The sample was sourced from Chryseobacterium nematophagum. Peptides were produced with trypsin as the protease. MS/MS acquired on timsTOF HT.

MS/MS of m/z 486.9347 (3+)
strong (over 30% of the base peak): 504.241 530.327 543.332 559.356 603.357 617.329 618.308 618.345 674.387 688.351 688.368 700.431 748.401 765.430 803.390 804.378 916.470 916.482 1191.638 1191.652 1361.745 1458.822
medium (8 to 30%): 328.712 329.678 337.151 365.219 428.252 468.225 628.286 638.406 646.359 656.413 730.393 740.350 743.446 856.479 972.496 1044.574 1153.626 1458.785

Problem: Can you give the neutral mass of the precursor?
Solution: 1457.782 Da, found by subtracting 1.00728 from the m/z and multiplying the difference by 3.

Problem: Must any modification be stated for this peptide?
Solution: None to report.

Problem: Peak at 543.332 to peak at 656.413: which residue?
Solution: The gap comes to 113.081. The residue that fits is leucine or isoleucine (L/I), residue mass 113.084.

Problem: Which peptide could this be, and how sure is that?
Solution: PAVFKIDALNENK
Certainty: confident, 99%
Other contenders: none

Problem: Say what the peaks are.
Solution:
* 803.390 = y7
* 1361.745 = y12
* 688.368 = y6
* 504.241 = y4
* 543.332 = b5
* 916.470 = y8
* 1191.638 = y10
* 617.329 = y5
* 1044.574 = y9
* 428.252 = internal KIDA
* 328.712 = b6^2+
* 656.413 = b6
* 638.406 = b6-H2O

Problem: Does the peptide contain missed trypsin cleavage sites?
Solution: Yes, 1: after K5.